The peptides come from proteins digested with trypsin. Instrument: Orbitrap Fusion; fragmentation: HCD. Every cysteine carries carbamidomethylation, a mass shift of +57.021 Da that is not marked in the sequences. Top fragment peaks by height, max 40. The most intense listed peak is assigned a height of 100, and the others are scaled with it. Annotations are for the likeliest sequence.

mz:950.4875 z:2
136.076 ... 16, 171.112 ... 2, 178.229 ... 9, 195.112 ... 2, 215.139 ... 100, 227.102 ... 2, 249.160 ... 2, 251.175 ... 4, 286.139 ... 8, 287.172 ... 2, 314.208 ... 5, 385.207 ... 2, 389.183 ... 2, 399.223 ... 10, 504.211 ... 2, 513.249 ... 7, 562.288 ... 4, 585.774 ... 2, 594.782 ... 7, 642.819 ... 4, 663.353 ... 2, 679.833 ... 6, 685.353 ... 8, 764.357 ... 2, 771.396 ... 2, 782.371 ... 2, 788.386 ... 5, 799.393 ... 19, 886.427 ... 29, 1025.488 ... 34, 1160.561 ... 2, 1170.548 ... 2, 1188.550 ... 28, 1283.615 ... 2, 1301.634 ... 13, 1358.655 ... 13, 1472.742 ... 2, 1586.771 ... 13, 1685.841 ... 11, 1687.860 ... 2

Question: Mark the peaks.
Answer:
| m/z | ion |
|---|---|
| 215.139 | y2 +PV |
| 314.208 | y3 +V |
| 287.172 | b3 +KGT |
| 685.353 | b7 |
| 799.393 | b8 +N |
| 1025.488 | b10 +PE |
| 513.249 | b10^2 |
| 1188.550 | b11 +Y |
| 594.782 | b11^2 |
| 1301.634 | b12 +L |
| 1358.655 | b13 +G |
| 679.833 | b13^2 |
| 1586.771 | b15 +LD |
| 1685.841 | b16 +V |
| 782.371 | b8-NH3 |
| 1170.548 | b11-H2O |
| 585.774 | b11-H2O^2 |
| 1283.615 | b12-H2O |
| 771.396 | a8 |
| 1160.561 | a11 |
| 171.112 | int LG |
| 227.102 | int PE |
| 286.139 | int GLD |
| 385.207 | int GLDV |
| 399.223 | int LGLD |
| 504.211 | int NPEY |
| 136.076 | Y immonium |

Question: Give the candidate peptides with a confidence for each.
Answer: KGTPTAENPEYLGLDVPV
Confidence: 99%

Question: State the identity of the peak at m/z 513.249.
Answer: m/z 513.249 represents b10^2, namely the first 10 residues (KGTPTAENPE), charge 2+.

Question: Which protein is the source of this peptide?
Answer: Receptor tyrosine-protein kinase erbB-2 (ERBB2, P04626), residues 1238 to 1255.

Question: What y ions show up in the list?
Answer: y2 and y3.

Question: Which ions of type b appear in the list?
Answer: b3, b7, b8, b10, b11, b12, b13, b15 and b16.